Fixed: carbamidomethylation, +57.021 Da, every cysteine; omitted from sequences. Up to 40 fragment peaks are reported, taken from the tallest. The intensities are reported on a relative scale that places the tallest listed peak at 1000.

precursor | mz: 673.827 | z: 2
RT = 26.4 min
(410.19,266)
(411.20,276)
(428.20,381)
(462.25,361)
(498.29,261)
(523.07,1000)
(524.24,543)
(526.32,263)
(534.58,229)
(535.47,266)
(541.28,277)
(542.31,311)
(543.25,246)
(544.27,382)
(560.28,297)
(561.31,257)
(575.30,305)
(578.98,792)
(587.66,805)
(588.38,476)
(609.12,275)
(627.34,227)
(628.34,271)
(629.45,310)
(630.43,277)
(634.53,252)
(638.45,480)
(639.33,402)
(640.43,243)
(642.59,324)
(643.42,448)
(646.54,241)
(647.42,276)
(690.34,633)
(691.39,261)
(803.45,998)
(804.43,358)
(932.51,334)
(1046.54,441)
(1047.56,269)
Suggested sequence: ATQNELDIEDAK
Reliability: low
Close rivals: ATQNELDLEDAK [low]
Precursor neutral mass: 1345.639 Da
Peak identities, taking the likeliest candidate:
(410.19,266) n/a
(411.20,276) n/a
(428.20,381) n/a
(462.25,361) y4
(498.29,261) n/a
(523.07,1000) n/a
(524.24,543) n/a
(526.32,263) b5-H2O
(534.58,229) n/a
(535.47,266) n/a
(541.28,277) n/a
(542.31,311) n/a
(543.25,246) n/a
(544.27,382) b5
(560.28,297) n/a
(561.31,257) n/a
(575.30,305) y5
(578.98,792) n/a
(587.66,805) n/a
(588.38,476) n/a
(609.12,275) n/a
(627.34,227) n/a
(628.34,271) n/a
(629.45,310) n/a
(630.43,277) n/a
(634.53,252) n/a
(638.45,480) y11++
(639.33,402) n/a
(640.43,243) n/a
(642.59,324) n/a
(643.42,448) n/a
(646.54,241) n/a
(647.42,276) n/a
(690.34,633) y6
(691.39,261) y6 isotope
(803.45,998) y7
(804.43,358) y7 isotope
(932.51,334) y8
(1046.54,441) y9
(1047.56,269) y9 isotope

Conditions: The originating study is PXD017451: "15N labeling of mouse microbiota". The study follows the in vivo turnover of gut microbiota proteins in mice by feeding a 15N-labelled diet and collecting stool over 10 time points. Heavy-labelled samples were mixed 1:1 with an unlabelled day 0 reference and analysed by metaproteomics with protein stable isotope probing. The sample: organism: Mus musculus gut microbiota; material: stool; treatment: 15N-labelled diet; mixture: labelled sample plus unlabelled day 0 reference. Cleaved with trypsin. The instrument in this experiment was LTQ Orbitrap Elite; ions were fragmented by CID. MS2 resolution: low (0.5 m/z tolerance).